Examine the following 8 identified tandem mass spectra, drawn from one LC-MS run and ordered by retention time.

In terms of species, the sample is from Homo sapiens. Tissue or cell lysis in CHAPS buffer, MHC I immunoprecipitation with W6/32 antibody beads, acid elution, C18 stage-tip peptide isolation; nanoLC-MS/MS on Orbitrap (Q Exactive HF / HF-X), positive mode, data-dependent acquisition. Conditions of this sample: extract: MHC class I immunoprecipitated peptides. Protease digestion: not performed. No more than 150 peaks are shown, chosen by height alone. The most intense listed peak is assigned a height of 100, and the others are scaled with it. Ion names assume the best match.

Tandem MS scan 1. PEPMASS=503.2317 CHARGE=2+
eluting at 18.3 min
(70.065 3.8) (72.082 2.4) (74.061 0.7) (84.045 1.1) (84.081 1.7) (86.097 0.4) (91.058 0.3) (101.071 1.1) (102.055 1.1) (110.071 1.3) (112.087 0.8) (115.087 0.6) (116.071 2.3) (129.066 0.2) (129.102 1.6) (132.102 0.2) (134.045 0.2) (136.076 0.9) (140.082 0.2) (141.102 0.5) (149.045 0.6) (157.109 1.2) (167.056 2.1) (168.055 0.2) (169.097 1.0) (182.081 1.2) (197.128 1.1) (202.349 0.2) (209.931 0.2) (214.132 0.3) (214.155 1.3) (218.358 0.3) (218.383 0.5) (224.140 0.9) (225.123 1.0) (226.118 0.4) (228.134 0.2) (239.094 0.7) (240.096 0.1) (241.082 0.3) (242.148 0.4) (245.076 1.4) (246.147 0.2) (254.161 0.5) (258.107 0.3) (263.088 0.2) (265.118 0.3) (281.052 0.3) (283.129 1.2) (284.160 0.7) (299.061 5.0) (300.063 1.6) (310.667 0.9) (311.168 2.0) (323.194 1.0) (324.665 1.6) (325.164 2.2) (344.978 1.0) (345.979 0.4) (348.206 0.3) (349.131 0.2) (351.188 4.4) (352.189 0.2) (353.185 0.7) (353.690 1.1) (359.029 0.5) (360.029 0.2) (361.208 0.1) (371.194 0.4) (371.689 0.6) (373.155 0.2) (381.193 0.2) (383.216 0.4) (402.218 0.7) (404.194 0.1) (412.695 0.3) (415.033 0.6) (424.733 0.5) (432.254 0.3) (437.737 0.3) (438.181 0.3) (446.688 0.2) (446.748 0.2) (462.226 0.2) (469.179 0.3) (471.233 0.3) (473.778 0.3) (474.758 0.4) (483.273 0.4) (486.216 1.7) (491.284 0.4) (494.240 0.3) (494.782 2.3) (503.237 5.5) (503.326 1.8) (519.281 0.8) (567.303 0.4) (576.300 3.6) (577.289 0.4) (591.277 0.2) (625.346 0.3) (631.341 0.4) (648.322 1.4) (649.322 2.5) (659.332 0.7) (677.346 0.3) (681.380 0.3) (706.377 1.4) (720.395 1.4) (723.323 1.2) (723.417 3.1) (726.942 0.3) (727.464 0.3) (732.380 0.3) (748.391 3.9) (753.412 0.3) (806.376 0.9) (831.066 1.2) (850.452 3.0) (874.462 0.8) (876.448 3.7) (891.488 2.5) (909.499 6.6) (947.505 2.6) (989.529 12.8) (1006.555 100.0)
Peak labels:
ion	m/z
y1 +Y	182.081
y2 +T	283.129
b2 +RG	214.132
b3 +H	351.188
b5 +PA	519.281
b6 +G	576.300
b8^2 +M[+15.9949]T	412.695
y2-18	265.118
y4-18	469.179
y6-64	591.277
b8-18	806.376
a3	323.194
a5	491.284
precursor-64^2	471.233
P immonium	70.065
T immonium	74.061
H immonium	110.071
R-17 immonium	112.087
Y immonium	136.076
b3 iso1	352.189
Peptide: RGHPAGM[+15.9949]TY (strong, 90%)
Molecular formula: C42H64N14O13S
Explained intensity: 10%
Cleavages seen: 6 of 8
Taxon: Homo sapiens
Order not shown by the fragments: R1-G2, P4-A5

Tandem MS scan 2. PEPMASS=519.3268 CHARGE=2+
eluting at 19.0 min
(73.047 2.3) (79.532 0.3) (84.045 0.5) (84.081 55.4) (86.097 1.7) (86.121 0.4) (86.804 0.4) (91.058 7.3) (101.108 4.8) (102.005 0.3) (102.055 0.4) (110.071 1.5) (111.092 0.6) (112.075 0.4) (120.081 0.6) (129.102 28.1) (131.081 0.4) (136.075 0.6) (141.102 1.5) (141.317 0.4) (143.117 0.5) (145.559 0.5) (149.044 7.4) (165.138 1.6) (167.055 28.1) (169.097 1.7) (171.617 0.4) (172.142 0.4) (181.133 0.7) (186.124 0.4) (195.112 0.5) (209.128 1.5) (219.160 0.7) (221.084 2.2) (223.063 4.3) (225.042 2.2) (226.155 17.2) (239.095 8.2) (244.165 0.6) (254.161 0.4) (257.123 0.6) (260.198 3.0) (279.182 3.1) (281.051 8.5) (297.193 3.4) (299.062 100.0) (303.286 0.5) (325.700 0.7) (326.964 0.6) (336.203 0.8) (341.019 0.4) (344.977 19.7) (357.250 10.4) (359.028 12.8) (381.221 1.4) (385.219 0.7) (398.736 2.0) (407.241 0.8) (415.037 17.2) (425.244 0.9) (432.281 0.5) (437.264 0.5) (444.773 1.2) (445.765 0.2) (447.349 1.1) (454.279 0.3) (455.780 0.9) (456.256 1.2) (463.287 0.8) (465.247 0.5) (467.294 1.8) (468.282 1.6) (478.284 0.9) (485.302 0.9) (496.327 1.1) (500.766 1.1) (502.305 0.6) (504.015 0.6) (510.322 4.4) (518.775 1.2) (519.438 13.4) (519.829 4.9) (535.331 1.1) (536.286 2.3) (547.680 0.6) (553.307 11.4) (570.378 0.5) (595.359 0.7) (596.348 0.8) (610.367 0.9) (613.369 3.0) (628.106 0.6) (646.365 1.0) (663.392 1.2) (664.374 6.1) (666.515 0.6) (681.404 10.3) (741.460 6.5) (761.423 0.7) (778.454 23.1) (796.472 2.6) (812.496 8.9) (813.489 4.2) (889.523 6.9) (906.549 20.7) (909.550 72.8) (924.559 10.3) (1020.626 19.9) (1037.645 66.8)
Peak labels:
ion	m/z
y2 +KL	260.198
y3 +P	357.250
y4 +Q	485.302
y5 +Q	613.369
y6 +K	741.460
y7 +A	812.496
y8 +P	909.550
b2 +KP	226.155
b3 +A	297.193
b6 +KQQ	681.404
b7 +P	778.454
b8 +K	906.549
y4-18	467.294
y4-17	468.282
y5-17	596.348
b2-17	209.128
b3-18	279.182
b5-18	535.331
b6-18	663.392
b6-17	664.374
b7-17	761.423
b7-17^2	381.221
b8-17	889.523
b8-18^2	444.773
a1	101.108
precursor-18^2	510.322
precursor	1037.645
int KQQ	385.219
int AKQQ	456.256
int PAKQQ	553.307
Q-17 immonium	84.045
K-17 immonium	84.081
L/I immonium	86.097
Peptide: KPAKQQPKL (very strong, 99%)
Molecular formula: C47H84N14O12
Explained intensity: 51%
Cleavages seen: 8 of 8
Taxon: Homo sapiens
Order not shown by the fragments: none

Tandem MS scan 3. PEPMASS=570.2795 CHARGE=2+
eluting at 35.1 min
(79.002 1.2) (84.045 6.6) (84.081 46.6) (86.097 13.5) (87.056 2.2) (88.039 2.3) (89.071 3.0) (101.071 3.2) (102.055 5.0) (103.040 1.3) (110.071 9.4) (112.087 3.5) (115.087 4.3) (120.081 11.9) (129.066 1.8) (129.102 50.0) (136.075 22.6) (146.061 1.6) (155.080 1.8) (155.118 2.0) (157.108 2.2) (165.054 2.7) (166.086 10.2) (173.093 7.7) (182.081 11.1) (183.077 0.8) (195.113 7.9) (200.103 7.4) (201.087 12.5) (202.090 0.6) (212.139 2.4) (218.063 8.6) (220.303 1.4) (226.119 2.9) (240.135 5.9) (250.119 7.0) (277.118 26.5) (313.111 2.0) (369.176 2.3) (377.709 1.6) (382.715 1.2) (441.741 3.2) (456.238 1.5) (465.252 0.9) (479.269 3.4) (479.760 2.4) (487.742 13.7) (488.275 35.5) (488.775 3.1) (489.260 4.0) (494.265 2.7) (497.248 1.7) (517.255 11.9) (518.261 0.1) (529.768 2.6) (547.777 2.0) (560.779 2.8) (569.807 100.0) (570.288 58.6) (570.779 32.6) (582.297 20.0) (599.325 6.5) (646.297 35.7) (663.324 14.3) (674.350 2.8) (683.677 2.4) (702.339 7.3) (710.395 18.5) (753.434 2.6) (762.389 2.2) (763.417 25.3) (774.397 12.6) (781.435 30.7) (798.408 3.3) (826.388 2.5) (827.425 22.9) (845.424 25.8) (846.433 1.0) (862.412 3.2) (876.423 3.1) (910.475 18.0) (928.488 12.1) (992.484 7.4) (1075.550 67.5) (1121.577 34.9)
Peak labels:
ion	m/z
y1 +F	166.086
y4 +KAE	494.265
b4	517.255
b5 +E	646.297
b6 +K	774.397
b7 +A	845.424
b8^2 +E	487.742
y2-18	277.118
b5-64	582.297
b6-64	710.395
b7-64	781.435
b7-18	827.425
b8-64	910.475
a4	489.260
E-18 immonium	84.045
K-17 immonium	84.081
N immonium	87.056
E immonium	102.055
R-17 immonium	112.087
F immonium	120.081
b4 iso1	518.261
b7 iso1	846.433
Peptide: RM[+15.9949]NVEKAEF (very strong, 98%)
Molecular formula: C48H78N14O16S
Explained intensity: 34%
Cleavages seen: 5 of 8
Taxon: Homo sapiens
Order not shown by the fragments: R1-V4

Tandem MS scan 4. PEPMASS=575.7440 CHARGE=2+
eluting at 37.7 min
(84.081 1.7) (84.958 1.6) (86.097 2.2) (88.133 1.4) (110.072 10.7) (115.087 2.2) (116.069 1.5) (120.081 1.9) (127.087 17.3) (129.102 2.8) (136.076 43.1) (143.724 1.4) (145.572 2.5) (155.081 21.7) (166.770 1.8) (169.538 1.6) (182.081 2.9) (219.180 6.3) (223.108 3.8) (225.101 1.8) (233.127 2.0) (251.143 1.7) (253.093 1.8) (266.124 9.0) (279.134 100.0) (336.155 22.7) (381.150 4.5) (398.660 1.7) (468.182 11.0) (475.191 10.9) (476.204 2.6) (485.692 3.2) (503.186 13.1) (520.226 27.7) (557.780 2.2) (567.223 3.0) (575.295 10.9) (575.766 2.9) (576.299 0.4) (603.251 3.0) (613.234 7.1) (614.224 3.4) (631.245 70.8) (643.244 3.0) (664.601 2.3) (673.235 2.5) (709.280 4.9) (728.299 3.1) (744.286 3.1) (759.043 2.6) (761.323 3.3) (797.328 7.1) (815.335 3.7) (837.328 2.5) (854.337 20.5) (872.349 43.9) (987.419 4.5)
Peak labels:
ion	m/z
y1 +Y	182.081
y2 +P	279.134
y3 +G	336.155
y9	987.419
b4	503.186
b5 +Q	631.245
b6 +P	728.299
b7 +S	815.335
b8 +G	872.349
y9-17^2	485.692
b5-18	613.234
b5-17	614.224
b7-18	797.328
b8-18	854.337
b9-18^2	476.204
a2	223.108
a4	475.191
a5	603.251
precursor-17^2	567.223
int GP-28	127.087
int GP	155.081
int DH	253.093
int HQ	266.124
int DHQ	381.150
int SDHQ	468.182
H immonium	110.072
Y immonium	136.076
Peptide: YSDHQPSGPY (very strong, 99%)
Molecular formula: C51H67N13O18
Explained intensity: 81%
Cleavages seen: 7 of 9
Taxon: Homo sapiens
Order not shown by the fragments: S2-H4

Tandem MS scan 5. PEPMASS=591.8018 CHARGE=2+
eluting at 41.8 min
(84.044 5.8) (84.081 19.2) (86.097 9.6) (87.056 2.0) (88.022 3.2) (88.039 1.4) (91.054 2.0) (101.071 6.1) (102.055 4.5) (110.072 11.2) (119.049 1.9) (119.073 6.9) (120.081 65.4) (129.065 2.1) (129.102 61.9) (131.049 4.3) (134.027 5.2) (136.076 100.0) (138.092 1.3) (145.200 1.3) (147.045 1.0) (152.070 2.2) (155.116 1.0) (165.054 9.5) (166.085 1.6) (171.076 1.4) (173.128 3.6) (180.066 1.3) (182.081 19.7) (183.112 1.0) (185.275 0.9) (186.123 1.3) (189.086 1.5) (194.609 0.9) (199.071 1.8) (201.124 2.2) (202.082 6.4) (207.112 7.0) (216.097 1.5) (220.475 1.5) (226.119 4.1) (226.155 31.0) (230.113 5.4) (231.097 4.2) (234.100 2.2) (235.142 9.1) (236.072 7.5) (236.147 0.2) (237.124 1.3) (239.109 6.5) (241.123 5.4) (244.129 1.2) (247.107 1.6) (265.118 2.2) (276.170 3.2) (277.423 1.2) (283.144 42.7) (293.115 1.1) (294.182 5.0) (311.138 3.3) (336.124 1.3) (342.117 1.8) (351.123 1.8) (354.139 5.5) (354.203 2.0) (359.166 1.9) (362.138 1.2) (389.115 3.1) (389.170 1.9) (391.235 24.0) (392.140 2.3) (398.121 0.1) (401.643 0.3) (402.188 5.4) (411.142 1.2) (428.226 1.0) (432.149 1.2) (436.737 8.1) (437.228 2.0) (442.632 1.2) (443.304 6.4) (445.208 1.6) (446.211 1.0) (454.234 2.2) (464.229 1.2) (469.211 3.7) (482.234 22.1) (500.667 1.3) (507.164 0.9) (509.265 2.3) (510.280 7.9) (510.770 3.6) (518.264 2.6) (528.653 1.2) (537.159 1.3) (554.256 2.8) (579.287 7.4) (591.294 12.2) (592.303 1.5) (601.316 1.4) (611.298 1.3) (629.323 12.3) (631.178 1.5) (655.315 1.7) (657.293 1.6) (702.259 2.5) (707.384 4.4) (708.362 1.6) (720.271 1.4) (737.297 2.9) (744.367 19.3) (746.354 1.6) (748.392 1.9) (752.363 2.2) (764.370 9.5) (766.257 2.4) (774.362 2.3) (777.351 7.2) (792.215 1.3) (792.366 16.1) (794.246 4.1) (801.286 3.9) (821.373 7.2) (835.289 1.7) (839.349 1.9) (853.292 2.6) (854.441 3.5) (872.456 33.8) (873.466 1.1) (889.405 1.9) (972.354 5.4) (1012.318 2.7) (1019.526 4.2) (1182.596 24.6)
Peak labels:
ion	m/z
y1 +F	166.085
y2 +K	294.182
y3 +P	391.235
y6 +DTH	744.367
y7 +K	872.456
y7^2	436.737
y8 +F	1019.526
b2 +YF	311.138
b4 +KD	554.256
b5 +T	655.315
b6 +H	792.366
b7 +P	889.405
b7^2	445.208
b8^2 +K	509.265
y2-18	276.170
y4-18	510.280
y7-18	854.441
y7-17^2	428.226
b6-18	774.362
a2	283.144
a6	764.370
precursor	1182.596
int PK	226.155
int KD	244.129
int DTH	354.139
int KDTH	482.234
K-17 immonium	84.081
D immonium	88.039
H immonium	110.072
F immonium	120.081
Y immonium	136.076
y7 iso1	873.466
Peptide: YFKDTHPKF (very strong, 99%)
Molecular formula: C58H79N13O14
Explained intensity: 55%
Cleavages seen: 8 of 8
Taxon: Homo sapiens
Order not shown by the fragments: none

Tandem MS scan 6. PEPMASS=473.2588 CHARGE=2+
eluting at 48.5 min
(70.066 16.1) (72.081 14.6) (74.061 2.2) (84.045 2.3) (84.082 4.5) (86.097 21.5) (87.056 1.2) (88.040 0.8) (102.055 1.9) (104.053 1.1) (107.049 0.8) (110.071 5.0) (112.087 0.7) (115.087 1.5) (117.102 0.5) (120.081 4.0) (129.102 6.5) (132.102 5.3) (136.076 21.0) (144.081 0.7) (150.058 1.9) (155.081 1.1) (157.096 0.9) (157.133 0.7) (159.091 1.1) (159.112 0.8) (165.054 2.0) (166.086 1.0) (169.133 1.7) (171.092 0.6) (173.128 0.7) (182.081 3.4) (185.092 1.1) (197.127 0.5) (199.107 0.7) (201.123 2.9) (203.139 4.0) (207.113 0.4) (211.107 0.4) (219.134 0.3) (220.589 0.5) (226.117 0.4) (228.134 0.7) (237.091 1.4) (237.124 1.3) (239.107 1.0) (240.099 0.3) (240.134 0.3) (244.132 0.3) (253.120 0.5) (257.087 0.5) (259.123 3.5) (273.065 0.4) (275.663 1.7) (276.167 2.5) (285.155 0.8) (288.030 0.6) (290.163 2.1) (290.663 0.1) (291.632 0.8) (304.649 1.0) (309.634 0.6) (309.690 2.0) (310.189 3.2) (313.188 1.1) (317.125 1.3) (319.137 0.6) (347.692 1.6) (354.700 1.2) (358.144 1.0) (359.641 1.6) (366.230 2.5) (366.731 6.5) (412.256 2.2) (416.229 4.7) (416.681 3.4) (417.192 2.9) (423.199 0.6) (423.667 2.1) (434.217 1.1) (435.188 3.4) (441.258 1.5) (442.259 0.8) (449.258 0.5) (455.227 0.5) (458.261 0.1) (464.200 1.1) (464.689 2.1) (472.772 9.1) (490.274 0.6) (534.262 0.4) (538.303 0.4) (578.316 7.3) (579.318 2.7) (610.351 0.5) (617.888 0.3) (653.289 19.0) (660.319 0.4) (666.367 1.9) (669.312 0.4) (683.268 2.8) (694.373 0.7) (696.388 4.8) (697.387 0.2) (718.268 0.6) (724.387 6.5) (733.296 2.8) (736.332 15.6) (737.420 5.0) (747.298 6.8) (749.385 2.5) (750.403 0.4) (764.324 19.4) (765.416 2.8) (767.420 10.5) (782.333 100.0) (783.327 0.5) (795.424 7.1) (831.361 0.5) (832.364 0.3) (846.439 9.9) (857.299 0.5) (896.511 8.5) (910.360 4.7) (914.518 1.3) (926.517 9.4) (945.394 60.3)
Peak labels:
ion	m/z
y1 +M	150.058
y2 +S	237.091
y4 +PT	435.188
y5 +V	534.262
y7 +SK	749.385
y8 +P	846.439
b2 +VP	197.127
b4 +SK	412.256
a2	169.133
P immonium	70.066
V immonium	72.081
T immonium	74.061
K-17 immonium	84.082
M immonium	104.053
Peptide: VPSKVPTSM (strong, 90%)
Molecular formula: C41H72N10O13S
Explained intensity: 12%
Cleavages seen: 6 of 8
Taxon: Homo sapiens
Order not shown by the fragments: S3-K4, P6-T7

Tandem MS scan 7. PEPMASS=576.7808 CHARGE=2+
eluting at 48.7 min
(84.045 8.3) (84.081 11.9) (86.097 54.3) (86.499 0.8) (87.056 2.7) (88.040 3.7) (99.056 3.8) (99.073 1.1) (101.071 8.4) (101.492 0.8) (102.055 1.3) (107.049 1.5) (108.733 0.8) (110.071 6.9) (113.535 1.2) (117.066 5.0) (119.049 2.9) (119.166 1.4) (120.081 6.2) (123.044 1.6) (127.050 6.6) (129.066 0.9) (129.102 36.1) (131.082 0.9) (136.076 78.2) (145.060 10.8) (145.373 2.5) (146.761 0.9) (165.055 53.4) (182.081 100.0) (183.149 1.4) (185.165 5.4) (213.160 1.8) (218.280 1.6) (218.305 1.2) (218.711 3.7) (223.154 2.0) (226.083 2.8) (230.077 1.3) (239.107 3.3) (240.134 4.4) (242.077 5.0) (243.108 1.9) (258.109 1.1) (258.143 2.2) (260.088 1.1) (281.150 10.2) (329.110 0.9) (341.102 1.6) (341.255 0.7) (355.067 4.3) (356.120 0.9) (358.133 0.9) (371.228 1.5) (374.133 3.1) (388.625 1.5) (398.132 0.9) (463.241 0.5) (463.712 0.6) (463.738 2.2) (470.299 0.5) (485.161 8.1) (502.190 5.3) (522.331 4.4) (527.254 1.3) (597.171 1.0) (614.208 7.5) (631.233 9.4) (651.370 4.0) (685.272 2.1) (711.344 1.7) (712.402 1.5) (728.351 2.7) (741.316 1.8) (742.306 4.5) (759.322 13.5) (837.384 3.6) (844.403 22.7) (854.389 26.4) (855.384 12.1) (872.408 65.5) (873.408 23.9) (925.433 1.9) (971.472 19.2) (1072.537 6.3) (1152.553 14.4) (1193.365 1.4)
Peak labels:
ion	m/z
y1 +Y	182.081
y2 +V	281.150
y4 +KL	522.331
y5 +E	651.370
b2 +GS	145.060
b3 +D	260.088
b4 +N	374.133
b5 +Q	502.190
b6 +E	631.233
b7 +K	759.322
b8 +L	872.408
b9 +V	971.472
b2-18	127.050
b3-18	242.077
b4-18	356.120
b5-17	485.161
b6-17	614.208
b7-18	741.316
b7-17	742.306
b8-18	854.389
a2	117.066
precursor	1152.553
int LV-28	185.165
int LV	213.160
int DN	230.077
int EK-18	240.134
int NQ	243.108
int QE	258.109
int EK	258.143
int KLV	341.255
int DNQ	358.133
int EKL	371.228
int EKLV	470.299
E-18 immonium	84.045
K-17 immonium	84.081
L/I immonium	86.097
N immonium	87.056
D immonium	88.040
Q immonium	101.071
E immonium	102.055
Y immonium	136.076
b8-18 iso1	855.384
b8 iso1	873.408
Peptide: GSDNQEKLVY (very strong, 99%)
Molecular formula: C49H77N13O19
Explained intensity: 74%
Cleavages seen: 8 of 9
Taxon: Homo sapiens
Order not shown by the fragments: G1-S2

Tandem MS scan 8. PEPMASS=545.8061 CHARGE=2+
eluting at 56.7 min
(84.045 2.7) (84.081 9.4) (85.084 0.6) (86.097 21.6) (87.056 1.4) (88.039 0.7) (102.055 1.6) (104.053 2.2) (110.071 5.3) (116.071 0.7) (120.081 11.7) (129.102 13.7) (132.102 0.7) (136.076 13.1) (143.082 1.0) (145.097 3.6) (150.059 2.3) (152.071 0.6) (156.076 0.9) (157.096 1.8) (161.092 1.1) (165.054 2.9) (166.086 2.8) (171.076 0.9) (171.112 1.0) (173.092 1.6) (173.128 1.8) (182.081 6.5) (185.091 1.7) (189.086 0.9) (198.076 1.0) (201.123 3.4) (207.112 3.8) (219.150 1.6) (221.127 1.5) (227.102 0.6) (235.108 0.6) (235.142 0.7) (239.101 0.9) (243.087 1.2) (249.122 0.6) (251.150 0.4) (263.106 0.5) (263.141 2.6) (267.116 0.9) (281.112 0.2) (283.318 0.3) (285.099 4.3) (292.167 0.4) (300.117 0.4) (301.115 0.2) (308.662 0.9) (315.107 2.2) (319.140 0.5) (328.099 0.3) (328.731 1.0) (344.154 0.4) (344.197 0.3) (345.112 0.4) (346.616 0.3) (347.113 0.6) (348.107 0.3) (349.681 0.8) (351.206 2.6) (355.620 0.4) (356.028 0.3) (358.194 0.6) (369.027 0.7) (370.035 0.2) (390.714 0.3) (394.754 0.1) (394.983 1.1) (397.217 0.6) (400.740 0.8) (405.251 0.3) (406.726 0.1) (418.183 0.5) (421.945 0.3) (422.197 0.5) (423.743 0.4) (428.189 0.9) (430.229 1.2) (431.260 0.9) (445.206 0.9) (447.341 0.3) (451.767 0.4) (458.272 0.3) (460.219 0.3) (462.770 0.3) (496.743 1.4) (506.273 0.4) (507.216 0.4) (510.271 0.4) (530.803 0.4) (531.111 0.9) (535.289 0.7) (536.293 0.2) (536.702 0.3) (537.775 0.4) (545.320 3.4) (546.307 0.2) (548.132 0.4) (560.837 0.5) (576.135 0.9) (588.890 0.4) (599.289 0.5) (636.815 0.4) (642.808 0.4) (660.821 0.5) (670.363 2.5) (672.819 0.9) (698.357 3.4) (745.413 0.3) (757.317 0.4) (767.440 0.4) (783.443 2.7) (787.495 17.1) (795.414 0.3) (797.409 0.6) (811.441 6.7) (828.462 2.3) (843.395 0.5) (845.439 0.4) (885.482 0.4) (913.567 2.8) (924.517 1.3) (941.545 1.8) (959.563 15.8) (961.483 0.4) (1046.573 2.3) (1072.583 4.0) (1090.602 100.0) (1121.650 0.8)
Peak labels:
ion	m/z
y1 +M	150.059
y2 +L	263.141
y6	787.495
y7^2 +D	451.767
b2 +ST	189.086
b4 +DR	460.219
b5^2 +R	308.662
b6^2 +V	358.194
b7 +L	828.462
b8 +L	941.545
y7-17	885.482
b2-18	171.076
b5-17	599.289
b6-17	698.357
b6-17^2	349.681
b7-17	811.441
b8-17	924.517
b8-17^2	462.770
a2	161.092
precursor	1090.602
L/I immonium	86.097
D immonium	88.039
M immonium	104.053
Peptide: STDRRVLLM (strong, 90%)
Molecular formula: C45H83N15O14S
Explained intensity: 49%
Cleavages seen: 7 of 8
Taxon: Homo sapiens
Order not shown by the fragments: S1-T2